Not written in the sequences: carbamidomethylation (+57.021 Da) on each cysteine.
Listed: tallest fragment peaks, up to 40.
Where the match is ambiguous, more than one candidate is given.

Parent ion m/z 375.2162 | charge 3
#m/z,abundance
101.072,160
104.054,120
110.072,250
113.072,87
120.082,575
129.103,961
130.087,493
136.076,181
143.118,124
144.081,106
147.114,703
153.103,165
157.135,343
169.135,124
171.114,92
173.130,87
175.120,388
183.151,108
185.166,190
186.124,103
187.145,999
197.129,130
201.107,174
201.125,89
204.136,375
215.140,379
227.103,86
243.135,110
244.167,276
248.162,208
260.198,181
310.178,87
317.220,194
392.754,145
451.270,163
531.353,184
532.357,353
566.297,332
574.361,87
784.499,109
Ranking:
1. LPMNHTILGK (highly likely)
PTMs: none; Calculated mass: 1122.6219 Da; Precursor error: +4.3 ppm; Explained intensity: 35%; Backbone bonds with an ion: 4 of 9; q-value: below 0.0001; Protein match: 26S proteasome regulatory subunit RPN8 (RPN8, A0A1D8PNA8); Protein positions: 228-237; Taxon: Candida albicans; Order taken from the database: L1-H5, T6-I7
Peaks accounted for: 104.054 [immonium M] | 110.072 [immonium H] | 129.103 [y1-H2O+] | 130.087 [y1-NH3+] | 147.114 [y1+] | 183.151 [a2+] | 186.124 [y2-H2O+] | 204.136 [y2+] | 317.220 [y3+] | 531.353 [y5+]

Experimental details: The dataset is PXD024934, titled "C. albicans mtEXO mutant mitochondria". Sample from Candida albicans. Experimental condition: material: isolated mitochondria; extract: FASP trypsin digest. Proteins were digested with trypsin. The instrument in this experiment was LTQ Orbitrap Elite; ions were fragmented by HCD.